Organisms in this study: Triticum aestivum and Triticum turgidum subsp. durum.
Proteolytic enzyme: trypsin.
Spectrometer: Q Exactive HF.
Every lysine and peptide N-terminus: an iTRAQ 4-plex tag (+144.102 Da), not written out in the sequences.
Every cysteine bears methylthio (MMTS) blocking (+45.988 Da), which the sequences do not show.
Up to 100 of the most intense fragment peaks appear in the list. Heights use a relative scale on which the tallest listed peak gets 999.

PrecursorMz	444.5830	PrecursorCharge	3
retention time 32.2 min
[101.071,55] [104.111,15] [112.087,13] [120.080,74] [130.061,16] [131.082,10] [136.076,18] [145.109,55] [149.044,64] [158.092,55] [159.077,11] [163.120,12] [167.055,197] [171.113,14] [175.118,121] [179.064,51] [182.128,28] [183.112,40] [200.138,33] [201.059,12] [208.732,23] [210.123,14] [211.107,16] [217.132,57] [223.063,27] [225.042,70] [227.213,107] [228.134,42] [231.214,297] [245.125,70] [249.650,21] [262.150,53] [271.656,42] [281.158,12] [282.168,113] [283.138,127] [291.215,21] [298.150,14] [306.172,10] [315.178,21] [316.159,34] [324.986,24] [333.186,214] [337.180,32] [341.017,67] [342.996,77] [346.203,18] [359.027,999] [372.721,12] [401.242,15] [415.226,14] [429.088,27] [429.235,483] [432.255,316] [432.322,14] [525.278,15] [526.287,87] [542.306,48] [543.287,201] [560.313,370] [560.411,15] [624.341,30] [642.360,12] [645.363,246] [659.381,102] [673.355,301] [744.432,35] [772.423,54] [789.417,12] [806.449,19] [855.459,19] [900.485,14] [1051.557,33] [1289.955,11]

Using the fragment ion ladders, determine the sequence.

Precursor (3+) at m/z 444.5830: neutral mass 1330.727 Da.

We read the y series from the C-terminus, starting from water plus a proton (19.018):
y1 175.118: +156.100 = R
y2 262.150: +87.032 = S
y3 333.186: +71.036 = A
y4 432.255: +99.069 = V
y5 560.313: +128.058 = Q
y6 659.381: +99.068 = V
y7 806.449: +147.068 = F
From the last y ion up to MH+: 525.29 = a gap of unknown composition

Here is the b series, read from the N-terminus and starting from a proton (1.007):
b1 282.168: +281.161 = H with the terminal +144.10
b2 429.235: +147.067 = F
b3 526.287: +97.052 = P
b4 673.355: +147.068 = F
b5 772.423: +99.068 = V
b6 900.485: +128.062 = Q

The matching peptide is HFPFVQVASR; 1330.727 Da is its calculated mass.

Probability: 99%
Ions assigned: y(1) 175.118, y(2) 262.150, y(3) 333.186, y(4) 432.255, y(5) 560.313, y(6) 659.381, y(7) 806.449, b(1) 282.168, b(2) 429.235, b(3) 526.287, b(4) 673.355, b(4)++ 337.180, b(5) 772.423, b(6) 900.485, y(1)-NH3 158.092, y(2)-NH3 245.125, y(3)-H2O 315.178, y(3)-NH3 316.159, y(4)-NH3 415.226, y(5)-H2O 542.306, y(5)-NH3 543.287, y(5)-H2O++ 271.656, y(6)-NH3 642.360, y(7)-NH3 789.417, a(2) 401.242, a(4) 645.363, a(5) 744.432, internal-AS-CO 131.082, internal-AS 159.077, internal-VA 171.113, internal-VQ-CO 200.138, internal-VQ 228.134, immonium Q 101.071, immonium R-NH3 112.087, immonium F 120.080, cleaved tag 145.109